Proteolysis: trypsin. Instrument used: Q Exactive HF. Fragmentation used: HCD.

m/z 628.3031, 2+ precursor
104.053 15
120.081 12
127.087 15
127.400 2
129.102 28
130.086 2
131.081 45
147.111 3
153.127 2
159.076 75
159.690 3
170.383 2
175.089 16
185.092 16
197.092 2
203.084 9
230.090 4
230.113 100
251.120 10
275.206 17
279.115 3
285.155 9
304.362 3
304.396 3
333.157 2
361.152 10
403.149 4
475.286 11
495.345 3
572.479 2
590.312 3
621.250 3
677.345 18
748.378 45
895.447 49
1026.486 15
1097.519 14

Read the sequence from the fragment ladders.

The 2+ precursor at m/z 628.3031 corresponds to a neutral mass of 1254.592 Da.

y fragments, read from the C-terminus, starting with one water and one proton (19.018):
y1 147.111: +128.093 = K
y2 275.206: +128.095 = K
y4 475.286: +200.080 = perhaps A + E, or C + P (order unknown)
y5 590.312: +115.026 = D
y6 677.345: +87.033 = S
y7 748.378: +71.033 = A
y8 895.447: +147.069 = F
y9 1026.486: +131.039 = M
y10 1097.519: +71.033 = A
Last y ion to whole peptide (MH+): 158.08 = perhaps A + S, or G + T (order unknown)

The b-ion series, read from the N-terminus, with a start of 1.007 (one proton):
b2 159.076: +158.069 = perhaps A + S, or G + T (order unknown)
b3 230.113: +71.037 = A
b4 361.152: +131.039 = M

Combined: <gap 158.069>AMFASD<gap 200.080>KK. These steps give only the mass of each gap.

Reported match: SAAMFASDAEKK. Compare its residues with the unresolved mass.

158.069 = SA (calculated 158.069)
200.080 = AE (calculated 200.080)
Peptide mass: 1254.591 Da (calculated).

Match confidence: almost certain, 99%
What each peak is:
ion	m/z
imm. M	104.05
imm. F	120.08
y1-H2O	129.10
y1-NH3	130.09
a2	131.08
y1	147.11
b2	159.08
int(AM-CO)	175.09
int(AM)	203.08
b3	230.11
int(MF-CO)	251.12
y2	275.21
int(MF)	279.12
a4	333.16
b4	361.15
y4	475.29
y5	590.31
y6	677.35
y7	748.38
y8	895.45
y9	1026.49
y10	1097.52